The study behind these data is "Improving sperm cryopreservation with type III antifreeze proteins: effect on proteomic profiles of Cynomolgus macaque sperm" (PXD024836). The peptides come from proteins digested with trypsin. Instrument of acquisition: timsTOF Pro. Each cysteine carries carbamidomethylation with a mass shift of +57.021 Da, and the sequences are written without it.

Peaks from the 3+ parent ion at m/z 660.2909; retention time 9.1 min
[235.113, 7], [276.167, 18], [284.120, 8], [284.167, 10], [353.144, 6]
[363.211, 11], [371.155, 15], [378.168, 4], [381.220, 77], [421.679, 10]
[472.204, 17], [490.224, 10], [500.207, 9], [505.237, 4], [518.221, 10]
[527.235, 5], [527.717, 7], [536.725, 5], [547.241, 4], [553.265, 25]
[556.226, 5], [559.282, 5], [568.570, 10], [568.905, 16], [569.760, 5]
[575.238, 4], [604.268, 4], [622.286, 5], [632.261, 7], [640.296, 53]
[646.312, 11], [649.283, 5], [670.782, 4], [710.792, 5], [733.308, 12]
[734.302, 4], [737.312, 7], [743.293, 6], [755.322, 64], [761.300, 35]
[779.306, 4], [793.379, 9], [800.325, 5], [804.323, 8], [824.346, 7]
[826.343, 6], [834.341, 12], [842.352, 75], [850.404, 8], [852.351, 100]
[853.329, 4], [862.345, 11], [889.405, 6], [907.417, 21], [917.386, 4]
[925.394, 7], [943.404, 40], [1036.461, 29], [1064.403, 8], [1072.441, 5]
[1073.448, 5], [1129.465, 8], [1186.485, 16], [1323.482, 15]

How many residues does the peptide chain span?
Length: 19 residues.

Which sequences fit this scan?
FKPGESFGGETSN[+0.9840]SGDPHK
Confidence: confident, 99%

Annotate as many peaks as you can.
852.351,y(17)^2
381.220,y(3)
842.352,y(8)
755.322,y(7)
640.296,y(6)
943.404,y(9)
1036.461,b(10)
553.265,y(5)
907.417,b(9)
276.167,b(2)
472.204,y(9)^2
568.905,y(17)^3 13C
1186.485,y(12)
733.308,b(15)-18^2
363.211,y(3)-18
646.312,b(6)
568.570,y(17)^3
518.221,PGESF internal
284.167,y(2)
421.679,y(8)^2
793.379,b(7)
284.120,PGE internal
1129.465,y(11)
850.404,b(8)
737.312,y(7)-18
824.346,y(8)-18
527.717,y(10)-18^2
925.394,y(9)-18
889.405,b(9)-18
1073.448,y(10) 13C
710.792,y(14)^2
1072.441,y(10)
536.725,y(10)^2
559.282,b(5)
622.286,y(6)-18
556.226,y(11)-18^2
378.168,y(7)^2
575.238,PGESFG internal
604.268,b(12)-17^2